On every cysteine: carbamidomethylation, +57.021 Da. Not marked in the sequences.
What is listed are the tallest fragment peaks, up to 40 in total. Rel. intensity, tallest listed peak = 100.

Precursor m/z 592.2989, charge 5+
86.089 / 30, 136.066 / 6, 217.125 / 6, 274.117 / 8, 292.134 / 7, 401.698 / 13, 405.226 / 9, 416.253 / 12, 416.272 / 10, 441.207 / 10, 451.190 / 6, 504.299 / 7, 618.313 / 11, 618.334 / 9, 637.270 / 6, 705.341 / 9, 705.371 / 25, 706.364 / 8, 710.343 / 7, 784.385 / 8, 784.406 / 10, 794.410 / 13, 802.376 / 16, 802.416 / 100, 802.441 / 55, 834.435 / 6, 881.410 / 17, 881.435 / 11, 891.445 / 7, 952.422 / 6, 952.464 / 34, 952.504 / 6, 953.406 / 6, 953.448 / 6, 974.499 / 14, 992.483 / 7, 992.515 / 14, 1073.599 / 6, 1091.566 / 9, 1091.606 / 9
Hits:
- GPHLVQSDGTVPFWAHAGNAIPSSDQIR (confidence 0.90)
PTMs: none
Elemental formula: C131H197N39O40
Bonds covered: 9 of 27
From protein: Protein ERGIC-53 (LMAN1, P49257)
Protein's organism: Homo sapiens
Stretches of unproven order: G1-L4, Q6-G9, P12-I21, S24-D25, Q26-R28
Peak labels: 416.272 is y3+; 618.313 is y5+; 705.341 is y6+; 802.416 is y7+; 405.226 is b4+; 504.299 is b5+; 891.445 is b9+; 992.483 is b10+; 1091.566 is b11+; 784.385 is y7-H2O+; 710.343 is y14-NH3++; 974.499 is y18-H2O++

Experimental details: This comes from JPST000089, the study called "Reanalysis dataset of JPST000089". The material is from Homo sapiens. Recorded for this sample: strain: TIG-120; material: dermal fibroblast cells. The protease used was trypsin. Acquired on TripleTOF 5600.